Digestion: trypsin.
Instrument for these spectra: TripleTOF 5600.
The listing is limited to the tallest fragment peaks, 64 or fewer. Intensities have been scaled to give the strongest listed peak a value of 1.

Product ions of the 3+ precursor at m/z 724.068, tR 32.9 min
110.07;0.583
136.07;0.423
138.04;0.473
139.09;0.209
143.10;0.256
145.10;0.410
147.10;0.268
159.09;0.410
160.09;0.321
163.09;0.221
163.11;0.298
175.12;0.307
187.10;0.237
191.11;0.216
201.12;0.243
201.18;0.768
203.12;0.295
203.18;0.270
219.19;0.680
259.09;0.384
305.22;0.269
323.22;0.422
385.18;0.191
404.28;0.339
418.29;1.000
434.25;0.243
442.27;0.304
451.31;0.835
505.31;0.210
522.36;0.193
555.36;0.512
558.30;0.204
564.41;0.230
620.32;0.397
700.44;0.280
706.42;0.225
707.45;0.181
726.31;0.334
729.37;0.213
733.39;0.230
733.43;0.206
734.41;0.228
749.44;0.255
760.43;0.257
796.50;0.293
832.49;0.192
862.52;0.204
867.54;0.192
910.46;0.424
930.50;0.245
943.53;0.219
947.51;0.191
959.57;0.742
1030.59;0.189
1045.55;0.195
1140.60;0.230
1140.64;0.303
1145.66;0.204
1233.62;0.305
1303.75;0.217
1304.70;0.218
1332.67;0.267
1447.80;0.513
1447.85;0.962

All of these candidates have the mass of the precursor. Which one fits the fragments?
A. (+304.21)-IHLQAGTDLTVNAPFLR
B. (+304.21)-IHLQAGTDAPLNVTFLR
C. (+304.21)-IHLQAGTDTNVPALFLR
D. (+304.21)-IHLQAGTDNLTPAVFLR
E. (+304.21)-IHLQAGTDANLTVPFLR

Option B: (+304.21)-IHLQAGTDAPLNVTFLR.

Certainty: 0.99
Explained peaks: 175.12 y1 | 418.29 b1 | 555.36 b2 | 749.44 y6 | 796.50 b4 | 862.52 y7 | 867.54 b5 | 959.57 y8 | 1030.59 y9 | 1140.64 b8